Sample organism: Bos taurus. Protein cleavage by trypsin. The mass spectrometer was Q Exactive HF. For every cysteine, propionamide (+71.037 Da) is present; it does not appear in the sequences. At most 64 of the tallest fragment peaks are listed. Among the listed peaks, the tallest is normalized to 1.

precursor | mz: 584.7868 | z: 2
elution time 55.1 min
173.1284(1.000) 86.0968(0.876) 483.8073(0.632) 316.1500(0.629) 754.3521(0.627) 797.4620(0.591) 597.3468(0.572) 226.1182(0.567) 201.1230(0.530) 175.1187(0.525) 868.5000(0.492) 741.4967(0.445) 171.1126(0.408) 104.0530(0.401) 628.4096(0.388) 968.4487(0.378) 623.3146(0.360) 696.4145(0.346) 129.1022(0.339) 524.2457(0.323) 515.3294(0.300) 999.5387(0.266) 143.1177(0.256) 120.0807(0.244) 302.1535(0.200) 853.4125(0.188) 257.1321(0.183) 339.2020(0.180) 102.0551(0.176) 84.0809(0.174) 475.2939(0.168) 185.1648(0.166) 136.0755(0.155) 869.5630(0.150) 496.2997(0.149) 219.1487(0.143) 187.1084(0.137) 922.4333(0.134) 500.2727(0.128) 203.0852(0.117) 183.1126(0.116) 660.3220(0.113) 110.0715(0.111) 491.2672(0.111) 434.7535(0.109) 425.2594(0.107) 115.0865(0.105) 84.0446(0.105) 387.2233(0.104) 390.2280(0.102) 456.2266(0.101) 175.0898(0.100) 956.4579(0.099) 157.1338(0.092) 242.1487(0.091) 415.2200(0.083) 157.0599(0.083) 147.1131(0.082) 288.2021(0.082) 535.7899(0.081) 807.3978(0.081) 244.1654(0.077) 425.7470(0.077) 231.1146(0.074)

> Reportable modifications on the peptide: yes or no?
No, there is none to report.

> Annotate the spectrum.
{"175.1187": "y1", "524.2457": "y4", "623.3146": "y5", "754.3521": "y6", "968.4487": "y8", "201.1230": "b2", "316.1500": "b3", "415.2200": "b4", "183.1126": "b2-H2O", "173.1284": "a2", "387.2233": "a4", "86.0968": "immonium L/I", "104.0530": "immonium M", "136.0755": "immonium Y"}

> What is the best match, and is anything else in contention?
  SLDVMVYADR | almost certain

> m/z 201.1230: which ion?
The ion b2 gives the peak at m/z 201.1230; it corresponds to the first 2 residues (SL), charge 1+.

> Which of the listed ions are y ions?
y1, y4, y5, y6 and y8.